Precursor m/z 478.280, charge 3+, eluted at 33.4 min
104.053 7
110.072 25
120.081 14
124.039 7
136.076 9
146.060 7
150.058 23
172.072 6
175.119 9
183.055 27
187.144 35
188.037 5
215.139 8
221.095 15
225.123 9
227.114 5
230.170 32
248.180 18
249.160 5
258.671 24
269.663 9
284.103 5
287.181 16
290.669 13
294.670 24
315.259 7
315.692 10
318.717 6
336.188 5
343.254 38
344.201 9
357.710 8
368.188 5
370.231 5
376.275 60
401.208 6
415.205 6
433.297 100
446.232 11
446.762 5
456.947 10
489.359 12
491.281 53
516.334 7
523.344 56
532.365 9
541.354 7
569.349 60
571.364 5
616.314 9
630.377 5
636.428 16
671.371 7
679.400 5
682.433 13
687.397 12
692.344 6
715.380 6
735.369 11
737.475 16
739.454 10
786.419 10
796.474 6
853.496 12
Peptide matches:
- (+229.16)-LPEIGGGM(+15.99)GK(+229.16) [99%]
Formula: C57[13C]8H111N13[15N]2O18S
Theoretical neutral mass: 1431.8161 Da
Share of listed intensity explained: 43%
Bonds covered: 8 of 9
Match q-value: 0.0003
Protein match: Sec-independent protein translocase protein TatA (tatA, A0A6P1ZFB4)
Protein positions: 26-35
Taxon: Oceanidesulfovibrio marinus
Neutral mass: 1431.818 Da
Residues whose order the peaks leave open: P2-E3
Peak annotations: y2 (433.30) | b3 (569.35) | y1 (376.28) | b1 (343.25) | cleaved tag (230.17) | y3-CH4SO++ (258.67) | y3++ (290.67) | b4 (682.43) | y6-CH4SO (687.40) | b7 (853.50) | prec-CH4SO+++ (456.95) | b5 (739.45) | a1 (315.26) | y3-CH4SO (516.33) | immonium M (104.05) | a3 (541.35) | int. GGG (172.07) | b6 (796.47) | y5-CH4SO (630.38)

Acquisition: The sample is from Oceanidesulfovibrio marinus. Sample conditions: run type: fraction series; strain: CS1; material: cells. Proteins were proteolysed with trypsin. Note that the data were acquired on Q Exactive Plus with HCD fragmentation.